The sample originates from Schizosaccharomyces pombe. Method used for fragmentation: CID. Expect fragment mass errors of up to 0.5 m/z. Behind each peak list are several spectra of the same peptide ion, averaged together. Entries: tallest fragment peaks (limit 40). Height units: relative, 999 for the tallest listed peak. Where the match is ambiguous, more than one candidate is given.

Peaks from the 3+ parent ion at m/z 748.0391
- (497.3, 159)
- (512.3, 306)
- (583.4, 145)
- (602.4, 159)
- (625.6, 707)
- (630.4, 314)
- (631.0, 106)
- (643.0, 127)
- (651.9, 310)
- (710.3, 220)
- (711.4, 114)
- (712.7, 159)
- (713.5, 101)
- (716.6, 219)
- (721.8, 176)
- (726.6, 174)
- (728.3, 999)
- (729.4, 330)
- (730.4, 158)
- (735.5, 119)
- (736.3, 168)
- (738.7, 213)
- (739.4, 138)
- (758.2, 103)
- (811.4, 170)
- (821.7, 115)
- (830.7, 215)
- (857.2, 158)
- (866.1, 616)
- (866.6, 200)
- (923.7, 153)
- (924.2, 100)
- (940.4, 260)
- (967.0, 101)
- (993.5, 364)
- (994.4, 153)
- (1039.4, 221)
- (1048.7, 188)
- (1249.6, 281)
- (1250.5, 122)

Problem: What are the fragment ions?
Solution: 497.3 -> b9++; 512.3 -> y4; 602.4 -> b11++; 625.6 -> y11++; 643.0 -> b12-H2O++; 651.9 -> b12++; 710.3 -> b6-H2O; 711.4 -> b6-H2O isotope; 716.6 -> b13++; 728.3 -> b6; 729.4 -> b6 isotope; 758.2 -> y14++; 811.4 -> y7; 830.7 -> b15++; 866.1 -> b16++; 923.7 -> b17++; 940.4 -> y8; 967.0 -> b18++; 993.5 -> b9; 994.4 -> b9 isotope; 1039.4 -> y9; 1048.7 -> b19++; 1249.6 -> y11; 1250.5 -> y11 isotope

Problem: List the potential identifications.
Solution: HLFDSQPPAPLVEDLADSYK
Chance of being right: 99%
Alternatives: -

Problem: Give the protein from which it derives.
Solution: Protein arginine N-methyltransferase skb1 (skb1, P78963), residues 258 to 277.